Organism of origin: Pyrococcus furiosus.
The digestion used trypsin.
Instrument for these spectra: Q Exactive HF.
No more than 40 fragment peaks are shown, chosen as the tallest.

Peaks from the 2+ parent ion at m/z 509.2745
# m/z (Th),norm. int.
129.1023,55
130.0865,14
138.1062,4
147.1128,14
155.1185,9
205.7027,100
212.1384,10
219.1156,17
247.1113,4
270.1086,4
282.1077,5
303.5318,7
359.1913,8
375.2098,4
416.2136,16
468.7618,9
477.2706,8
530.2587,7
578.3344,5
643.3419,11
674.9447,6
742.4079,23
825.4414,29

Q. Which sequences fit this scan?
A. KM(ox)VLNGPDK
Estimated confidence: 99%
Alternative assignments: none

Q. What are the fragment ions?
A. 129.1023: y1-H2O, 825.4414: y8-CH4SO, 742.4079: y7, 416.2136: y4, 130.0865: y1-NH3, 147.1128: y1, 643.3419: y6, 212.1384: b2-CH4SO, 359.1913: y3, 477.2706: precursor-CH4SO²⁺, 530.2587: y5, 270.1086: internal GPD, 375.2098: b3

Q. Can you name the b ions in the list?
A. b3.